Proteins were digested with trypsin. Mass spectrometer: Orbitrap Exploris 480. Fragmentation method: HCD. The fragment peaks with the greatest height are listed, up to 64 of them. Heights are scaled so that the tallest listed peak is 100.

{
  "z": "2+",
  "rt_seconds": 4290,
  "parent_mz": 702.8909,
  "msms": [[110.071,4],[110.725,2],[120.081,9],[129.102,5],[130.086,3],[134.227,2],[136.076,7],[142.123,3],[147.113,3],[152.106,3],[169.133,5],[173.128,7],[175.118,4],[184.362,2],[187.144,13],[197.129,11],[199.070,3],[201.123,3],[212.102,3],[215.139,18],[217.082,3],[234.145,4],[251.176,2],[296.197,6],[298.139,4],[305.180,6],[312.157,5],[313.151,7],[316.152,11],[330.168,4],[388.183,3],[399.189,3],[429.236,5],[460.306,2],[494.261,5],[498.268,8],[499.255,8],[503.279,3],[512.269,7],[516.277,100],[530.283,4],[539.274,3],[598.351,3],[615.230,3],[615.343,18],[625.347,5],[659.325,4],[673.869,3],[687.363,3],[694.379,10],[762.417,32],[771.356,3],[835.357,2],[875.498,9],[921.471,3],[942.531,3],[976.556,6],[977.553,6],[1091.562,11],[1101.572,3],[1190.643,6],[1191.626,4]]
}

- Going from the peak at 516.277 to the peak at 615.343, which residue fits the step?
  The gap is 99.066, which matches valine (V), residue mass 99.068.

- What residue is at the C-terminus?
  Lysine, written K.

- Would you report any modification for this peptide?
  No, none.

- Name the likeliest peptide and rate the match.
  LTVDTIFVPNTGK [99%]

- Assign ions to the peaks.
  516.277 y5, 762.417 y7, 215.139 b2, 615.343 y6, 187.144 a2, 197.129 b2-H2O, 316.152 internal TVD, 694.379 parent-NH3²⁺, 120.081 immonium F, 875.498 y8, 499.255 y5-NH3, 498.268 y5-H2O, 313.151 internal PNT, 173.128 internal TV-CO, 512.269 b5-H2O, 1190.643 y11, 296.197 b3-H2O, 977.553 y9 13C, 305.180 y3, 976.556 y9, 129.102 y1-H2O, 429.236 b4, 312.157 internal DTI-H2O, 530.283 b5, 298.139 internal TVD-H2O, 330.168 internal DTI, 201.123 internal TV, 217.082 internal DT, 130.086 y1-NH3, 199.070 internal DT-H2O, 147.113 y1, 212.102 internal PN

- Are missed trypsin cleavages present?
  Zero.